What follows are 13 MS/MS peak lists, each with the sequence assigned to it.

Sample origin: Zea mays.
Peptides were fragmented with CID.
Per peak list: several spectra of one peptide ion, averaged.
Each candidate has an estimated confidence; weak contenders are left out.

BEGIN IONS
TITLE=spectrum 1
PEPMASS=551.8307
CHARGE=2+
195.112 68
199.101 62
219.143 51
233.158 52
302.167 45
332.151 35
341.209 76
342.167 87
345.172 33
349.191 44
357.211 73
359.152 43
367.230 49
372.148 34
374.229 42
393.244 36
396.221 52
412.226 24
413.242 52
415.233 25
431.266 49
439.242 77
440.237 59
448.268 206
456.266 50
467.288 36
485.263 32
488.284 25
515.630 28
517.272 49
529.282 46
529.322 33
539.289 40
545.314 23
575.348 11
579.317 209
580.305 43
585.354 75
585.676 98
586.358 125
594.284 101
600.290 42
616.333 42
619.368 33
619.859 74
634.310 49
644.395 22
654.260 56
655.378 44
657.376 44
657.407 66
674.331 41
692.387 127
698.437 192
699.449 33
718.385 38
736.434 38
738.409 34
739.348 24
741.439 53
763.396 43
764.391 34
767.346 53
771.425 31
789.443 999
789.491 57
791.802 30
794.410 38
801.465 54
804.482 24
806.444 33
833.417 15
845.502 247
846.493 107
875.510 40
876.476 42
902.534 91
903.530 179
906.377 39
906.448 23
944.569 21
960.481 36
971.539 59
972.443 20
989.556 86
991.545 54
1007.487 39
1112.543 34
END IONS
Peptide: LSLPLMVTTK
Reliability: 0.99
Matched intensity: 33%; Bonds covered: 6 of 9
Annotation:
302.167  int(VTT)
393.244  b(4)-18
448.268  y(4)
579.317  y(5)
655.378  b(6)
692.387  y(6)
736.434  b(7)-18
771.425  y(7)-18
789.443  y(7)
902.534  y(8)
971.539  y(9)-18
989.556  y(9)

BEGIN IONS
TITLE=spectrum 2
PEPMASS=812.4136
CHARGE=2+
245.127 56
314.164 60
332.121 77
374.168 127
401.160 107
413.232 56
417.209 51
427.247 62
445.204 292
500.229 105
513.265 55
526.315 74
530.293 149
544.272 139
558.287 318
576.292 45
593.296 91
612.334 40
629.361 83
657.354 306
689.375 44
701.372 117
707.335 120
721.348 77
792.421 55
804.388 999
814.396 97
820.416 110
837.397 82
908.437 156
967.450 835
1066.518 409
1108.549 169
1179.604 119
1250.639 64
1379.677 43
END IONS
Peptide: LMEALVYPNPSAYR
Reliability: 0.99
Matched intensity: 76%; Bonds covered: 8 of 13
Annotation:
245.127  b(2)
314.164  int(EAL)
332.121  int(MEA)
374.168  b(3)
413.232  int(EALV)
417.209  a(4)
445.204  b(4)
530.293  a(5)
558.287  b(5)
593.296  y(5)
629.361  a(6)
657.354  b(6)
707.335  y(6)
792.421  a(7)
804.388  y(7)
820.416  b(7)
967.450  y(8)
1066.518  y(9)
1179.604  y(10)
1250.639  y(11)
1379.677  y(12)

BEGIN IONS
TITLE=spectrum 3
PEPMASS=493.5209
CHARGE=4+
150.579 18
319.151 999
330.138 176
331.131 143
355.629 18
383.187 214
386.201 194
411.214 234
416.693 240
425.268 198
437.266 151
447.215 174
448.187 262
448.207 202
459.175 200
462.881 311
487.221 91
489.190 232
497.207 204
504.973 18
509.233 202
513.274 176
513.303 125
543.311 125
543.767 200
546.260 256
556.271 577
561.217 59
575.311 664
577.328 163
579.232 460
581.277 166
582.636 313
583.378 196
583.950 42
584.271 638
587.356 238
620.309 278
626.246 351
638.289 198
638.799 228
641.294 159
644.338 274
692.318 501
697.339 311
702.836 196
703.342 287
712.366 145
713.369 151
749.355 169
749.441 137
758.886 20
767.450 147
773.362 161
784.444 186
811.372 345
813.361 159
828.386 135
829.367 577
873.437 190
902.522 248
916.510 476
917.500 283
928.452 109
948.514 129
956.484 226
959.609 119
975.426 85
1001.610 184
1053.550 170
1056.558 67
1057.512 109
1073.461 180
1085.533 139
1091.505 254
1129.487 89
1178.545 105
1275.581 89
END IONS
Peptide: LLDLIKPSYVHIMEN[+0.9840]GK
Reliability: 0.99
Matched intensity: 37%; Bonds covered: 10 of 16
Annotation:
319.151  y(3)
437.266  b(4)-18
447.215  int(PSYV)
448.207  y(4)
487.221  int(SYVH)
489.190  int(IMEN[+0.9840])
513.274  int(YVHI)
513.303  b(9)-18^2
546.260  y(9)^2
561.217  y(5)-18
579.232  y(5)
581.277  y(10)-17^2
584.271  int(PSYVH)
638.289  y(11)^2
638.799  y(11)^2 M+1
692.318  y(6)
758.886  y(13)^2
811.372  y(7)-18
829.367  y(7)
928.452  y(8)
1073.461  y(9)-18
1091.505  y(9)
1178.545  y(10)
1275.581  y(11)

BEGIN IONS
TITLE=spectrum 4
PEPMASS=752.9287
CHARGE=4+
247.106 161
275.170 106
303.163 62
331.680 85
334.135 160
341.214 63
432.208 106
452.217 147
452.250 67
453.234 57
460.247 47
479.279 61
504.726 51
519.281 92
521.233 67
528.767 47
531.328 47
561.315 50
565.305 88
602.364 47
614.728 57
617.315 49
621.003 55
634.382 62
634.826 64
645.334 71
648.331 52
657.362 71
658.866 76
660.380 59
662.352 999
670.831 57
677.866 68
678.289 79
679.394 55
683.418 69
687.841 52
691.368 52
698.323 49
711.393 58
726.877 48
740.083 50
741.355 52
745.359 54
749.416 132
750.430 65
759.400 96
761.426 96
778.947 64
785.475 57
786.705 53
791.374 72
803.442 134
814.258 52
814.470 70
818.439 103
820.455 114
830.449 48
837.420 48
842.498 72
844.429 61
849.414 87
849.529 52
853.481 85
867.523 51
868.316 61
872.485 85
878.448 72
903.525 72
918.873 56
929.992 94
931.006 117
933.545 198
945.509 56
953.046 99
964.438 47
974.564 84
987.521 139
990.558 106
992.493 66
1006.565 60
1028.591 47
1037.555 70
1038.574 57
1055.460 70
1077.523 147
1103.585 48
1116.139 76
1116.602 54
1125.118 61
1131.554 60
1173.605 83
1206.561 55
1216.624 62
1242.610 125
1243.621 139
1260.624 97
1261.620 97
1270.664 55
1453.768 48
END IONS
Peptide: NIIHTVAALGYDLALKPLLSSGVPINYR
Reliability: 0.99
Matched intensity: 36%; Bonds covered: 16 of 27
Annotation:
331.680  y(5)^2
341.214  b(3)
452.217  y(3)
453.234  y(8)^2
561.315  b(5)-18
565.305  y(4)
634.826  b(12)^2
645.334  y(5)-17
660.380  b(6)-18
662.352  y(5)
691.368  b(13)^2
726.877  b(14)^2
749.416  b(7)
750.430  b(7) M+1
761.426  y(6)
778.947  y(14)^2
803.442  b(8)-17
814.470  y(15)^2
818.439  y(7)
820.455  b(8)
933.545  b(9)
945.509  b(27)^3
990.558  b(10)
992.493  y(9)
1038.574  y(19)^2

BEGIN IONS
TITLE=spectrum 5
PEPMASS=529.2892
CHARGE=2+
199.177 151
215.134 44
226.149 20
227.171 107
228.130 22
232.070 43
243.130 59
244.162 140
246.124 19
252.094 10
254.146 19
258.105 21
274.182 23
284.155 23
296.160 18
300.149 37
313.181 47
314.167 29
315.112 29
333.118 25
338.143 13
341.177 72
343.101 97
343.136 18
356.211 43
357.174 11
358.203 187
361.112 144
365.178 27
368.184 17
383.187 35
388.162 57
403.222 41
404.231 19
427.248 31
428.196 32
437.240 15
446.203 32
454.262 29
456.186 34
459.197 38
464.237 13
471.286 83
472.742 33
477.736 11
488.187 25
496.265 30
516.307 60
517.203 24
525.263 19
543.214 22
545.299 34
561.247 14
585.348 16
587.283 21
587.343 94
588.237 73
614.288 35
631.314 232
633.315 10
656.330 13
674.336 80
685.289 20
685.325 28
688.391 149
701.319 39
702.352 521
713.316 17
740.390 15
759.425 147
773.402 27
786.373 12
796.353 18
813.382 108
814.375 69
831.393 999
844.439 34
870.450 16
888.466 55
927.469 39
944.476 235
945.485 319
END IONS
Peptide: LLEAC[+57.0215]INPK
Reliability: 0.99
Matched intensity: 65%; Bonds covered: 7 of 8
Annotation:
199.177  a(2)
215.134  int(LE-28)
226.149  y(2)-18
227.171  b(2)
228.130  int(IN)
232.070  int(AC[+57.0215])
243.130  int(LE)
244.162  y(2)
296.160  int(LEA-18)
314.167  int(LEA)
341.177  y(3)-17
343.101  int(EAC[+57.0215]-18)
356.211  b(3)
358.203  y(3)
361.112  int(EAC[+57.0215])
388.162  int(C[+57.0215]IN)
427.248  b(4)
454.262  y(4)-17
459.197  int(AC[+57.0215]IN)
471.286  y(4)
472.742  y(8)^2
587.283  b(5)
614.288  y(5)-17
631.314  y(5)
685.325  y(6)-17
702.352  y(6)
813.382  y(7)-18
814.375  y(7)-17
831.393  y(7)
944.476  y(8)

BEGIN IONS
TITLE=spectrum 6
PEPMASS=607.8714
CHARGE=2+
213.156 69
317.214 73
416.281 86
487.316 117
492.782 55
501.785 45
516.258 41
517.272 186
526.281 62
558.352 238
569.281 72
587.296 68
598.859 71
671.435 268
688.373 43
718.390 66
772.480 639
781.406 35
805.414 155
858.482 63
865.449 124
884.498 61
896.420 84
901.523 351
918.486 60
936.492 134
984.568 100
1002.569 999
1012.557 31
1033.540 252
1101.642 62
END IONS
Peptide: LVTETLAAVGLK
Reliability: 0.99
Matched intensity: 68%; Bonds covered: 9 of 11
Annotation:
213.156  b(2)
317.214  y(3)
416.281  y(4)
487.316  y(5)
492.782  y(10)-18^2
501.785  y(10)^2
526.281  b(5)-18
558.352  y(6)
598.859  precursor-18^2
671.435  y(7)
772.480  y(8)
884.498  y(9)-17
901.523  y(9)
1002.569  y(10)
1101.642  y(11)

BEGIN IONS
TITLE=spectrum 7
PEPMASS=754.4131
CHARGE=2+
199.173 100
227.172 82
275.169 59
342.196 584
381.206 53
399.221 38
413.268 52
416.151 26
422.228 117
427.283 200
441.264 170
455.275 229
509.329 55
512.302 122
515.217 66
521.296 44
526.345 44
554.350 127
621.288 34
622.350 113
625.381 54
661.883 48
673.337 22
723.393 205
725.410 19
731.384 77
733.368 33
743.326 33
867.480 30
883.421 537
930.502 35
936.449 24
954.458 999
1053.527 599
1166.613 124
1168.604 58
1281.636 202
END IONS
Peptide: LLDIVAC[+57.0215]TTVFGAK
Reliability: 0.99
Matched intensity: 86%; Bonds covered: 10 of 13
Annotation:
199.173  a(2)
227.172  b(2)
275.169  y(3)
342.196  b(3)
399.221  int(DIVA)
422.228  y(4)
427.283  a(4)
441.264  int(LDIV)
455.275  b(4)
521.296  y(5)
526.345  a(5)
554.350  b(5)
622.350  y(6)
625.381  b(6)
723.393  y(7)
883.421  y(8)
936.449  y(9)-18
954.458  y(9)
1053.527  y(10)
1166.613  y(11)
1281.636  y(12)

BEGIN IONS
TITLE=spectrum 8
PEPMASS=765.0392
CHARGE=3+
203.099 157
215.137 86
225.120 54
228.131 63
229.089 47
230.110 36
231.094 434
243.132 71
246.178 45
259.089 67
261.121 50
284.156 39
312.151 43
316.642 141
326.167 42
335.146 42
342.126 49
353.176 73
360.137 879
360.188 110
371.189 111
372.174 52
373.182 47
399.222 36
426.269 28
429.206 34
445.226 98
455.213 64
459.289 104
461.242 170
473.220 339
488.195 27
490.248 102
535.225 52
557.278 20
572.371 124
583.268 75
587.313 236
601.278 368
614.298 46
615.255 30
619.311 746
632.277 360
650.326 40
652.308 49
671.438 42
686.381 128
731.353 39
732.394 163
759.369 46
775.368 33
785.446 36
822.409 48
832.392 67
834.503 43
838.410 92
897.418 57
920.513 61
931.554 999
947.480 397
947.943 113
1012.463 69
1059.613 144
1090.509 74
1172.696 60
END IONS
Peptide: LGVETNNIRDWYSIPAEC[+57.0215]R
Reliability: 0.90
Matched intensity: 14%; Bonds covered: 9 of 18
Annotation:
316.642  y(5)^2
335.146  y(2)
373.182  y(6)^2
399.222  b(4)
535.225  y(4)
615.255  y(5)-17
632.277  y(5)
731.353  b(12)^2
759.369  precursor-17^3
822.409  b(14)-18^2
832.392  y(7)
897.418  y(14)^2
947.943  y(15)^2
1012.463  y(16)^2
1090.509  y(18)^2

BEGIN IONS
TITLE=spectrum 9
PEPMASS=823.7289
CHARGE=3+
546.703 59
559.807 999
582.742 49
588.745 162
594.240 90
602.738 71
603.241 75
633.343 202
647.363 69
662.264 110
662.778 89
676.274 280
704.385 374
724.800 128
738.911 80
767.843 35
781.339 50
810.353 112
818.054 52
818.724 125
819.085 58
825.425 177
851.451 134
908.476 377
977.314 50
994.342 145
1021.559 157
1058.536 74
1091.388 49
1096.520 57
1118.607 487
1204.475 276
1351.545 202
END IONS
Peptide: NYGDEHYDPLFPLGFGLTTQGK
Reliability: 0.90
Matched intensity: 77%; Bonds covered: 10 of 21
Annotation:
559.807  y(11)^2
602.738  b(10)^2
603.241  b(10)^2 M+1
633.343  y(12)^2
647.363  y(6)
676.274  b(11)^2
704.385  y(7)
724.800  b(12)^2
781.339  b(13)^2
851.451  y(8)
908.476  y(9)
977.314  b(8)-17
994.342  b(8)
1021.559  y(10)
1091.388  b(9)
1096.520  y(20)^2
1118.607  y(11)
1204.475  b(10)
1351.545  b(11)

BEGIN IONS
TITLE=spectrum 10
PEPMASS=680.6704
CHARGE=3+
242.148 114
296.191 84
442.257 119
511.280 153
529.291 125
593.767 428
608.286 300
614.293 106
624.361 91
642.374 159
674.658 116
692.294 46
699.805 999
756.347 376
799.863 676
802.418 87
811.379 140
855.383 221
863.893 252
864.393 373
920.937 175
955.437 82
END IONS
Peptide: LSLQSLPDPMFHQQQDR
Reliability: 0.90
Matched intensity: 84%; Bonds covered: 5 of 16
Annotation:
242.148  int(LQ)
296.191  b(3)-18
442.257  b(4)
511.280  b(5)-18
529.291  b(5)
593.767  y(9)^2
624.361  b(6)-18
642.374  b(6)
674.658  precursor-18^3
699.805  y(11)^2
756.347  y(12)^2
799.863  y(13)^2
855.383  y(14)-17^2
863.893  y(14)^2
864.393  y(14)^2 M+1
955.437  y(16)-17^2

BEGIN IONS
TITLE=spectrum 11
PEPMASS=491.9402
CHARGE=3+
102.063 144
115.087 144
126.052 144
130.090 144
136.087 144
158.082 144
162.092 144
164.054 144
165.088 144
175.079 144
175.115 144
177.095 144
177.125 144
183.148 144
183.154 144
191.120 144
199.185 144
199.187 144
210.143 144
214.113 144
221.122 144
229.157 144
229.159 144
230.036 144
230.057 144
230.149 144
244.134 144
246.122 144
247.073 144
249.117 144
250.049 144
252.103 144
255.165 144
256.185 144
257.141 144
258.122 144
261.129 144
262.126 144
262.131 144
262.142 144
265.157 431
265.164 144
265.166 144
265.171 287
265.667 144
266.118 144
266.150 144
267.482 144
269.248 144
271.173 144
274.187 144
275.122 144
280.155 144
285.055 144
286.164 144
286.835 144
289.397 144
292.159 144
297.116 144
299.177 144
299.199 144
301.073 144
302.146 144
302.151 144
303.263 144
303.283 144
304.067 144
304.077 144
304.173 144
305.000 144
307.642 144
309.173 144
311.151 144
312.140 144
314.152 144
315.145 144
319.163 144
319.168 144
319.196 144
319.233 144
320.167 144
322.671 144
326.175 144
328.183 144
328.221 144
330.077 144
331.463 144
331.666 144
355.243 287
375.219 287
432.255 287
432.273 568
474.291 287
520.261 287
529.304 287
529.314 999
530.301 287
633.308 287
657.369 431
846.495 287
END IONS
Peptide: LIQYDLAGAPLGSR
Reliability: 0.99
Matched intensity: 21%; Bonds covered: 8 of 13
Annotation:
175.115  y(1)
199.185  a(2)
244.134  y(2)-18
262.142  y(2)
265.157  y(5)^2
292.159  y(6)-17^2
302.146  y(3)-17
319.168  y(3)
355.243  b(3)
432.255  y(4)
529.314  y(5)
633.308  b(5)
657.369  y(7)

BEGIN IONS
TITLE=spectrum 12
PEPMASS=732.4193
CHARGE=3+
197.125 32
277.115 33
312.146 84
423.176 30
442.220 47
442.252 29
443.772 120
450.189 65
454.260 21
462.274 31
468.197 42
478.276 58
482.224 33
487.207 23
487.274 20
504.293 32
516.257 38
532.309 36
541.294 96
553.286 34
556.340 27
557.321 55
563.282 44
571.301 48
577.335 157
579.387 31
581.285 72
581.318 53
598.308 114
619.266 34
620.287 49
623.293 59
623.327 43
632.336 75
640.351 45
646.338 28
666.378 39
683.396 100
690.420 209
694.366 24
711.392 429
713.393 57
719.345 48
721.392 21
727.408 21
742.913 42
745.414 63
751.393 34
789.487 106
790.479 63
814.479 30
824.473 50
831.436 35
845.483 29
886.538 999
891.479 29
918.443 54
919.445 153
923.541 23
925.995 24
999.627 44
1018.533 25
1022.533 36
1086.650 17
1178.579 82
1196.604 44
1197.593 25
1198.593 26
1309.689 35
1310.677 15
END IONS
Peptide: LQAEVGLPVDSSIPVIVFVGR
Reliability: 0.99
Matched intensity: 64%; Bonds covered: 12 of 20
Annotation:
197.125  int(PV)
312.146  int(PVD)
442.220  b(4)
443.772  y(8)^2
478.276  y(4)
541.294  b(5)
556.340  int(PVIVF)
577.335  y(5)
581.285  b(6)-17
598.308  b(6)
683.396  a(7)
690.420  y(6)
694.366  b(7)-17
711.392  b(7)
742.913  y(14)^2
789.487  y(7)
790.479  y(7) M+1
886.538  y(8)
999.627  y(9)
1022.533  b(10)
1086.650  y(10)
1178.579  b(12)-18
1196.604  b(12)
1197.593  b(12) M+1
1198.593  b(12) M+2
1309.689  b(13)
1310.677  b(13) M+1

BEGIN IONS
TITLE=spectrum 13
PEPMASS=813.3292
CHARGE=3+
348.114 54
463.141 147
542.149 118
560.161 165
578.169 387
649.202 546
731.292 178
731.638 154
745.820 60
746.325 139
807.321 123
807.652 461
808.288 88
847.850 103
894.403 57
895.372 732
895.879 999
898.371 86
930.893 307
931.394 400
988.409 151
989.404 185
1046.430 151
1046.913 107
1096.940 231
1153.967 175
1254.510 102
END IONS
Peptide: MDTDDAPSDHVSGTDANMHEHR
Reliability: 0.90
Matched intensity: 82%; Bonds covered: 9 of 21
Annotation:
348.114  b(3)
463.141  b(4)
560.161  b(5)-18
578.169  b(5)
649.202  b(6)
731.292  y(20)^3
731.638  y(20)^3 M+1
745.820  y(13)^2
807.321  precursor-18^3
807.652  precursor-17^3
808.288  b(16)^2
895.372  y(16)^2
895.879  y(16)^2 M+1
930.893  y(17)^2
931.394  y(17)^2 M+1
988.409  y(18)^2
1153.967  y(21)^2
1254.510  y(11)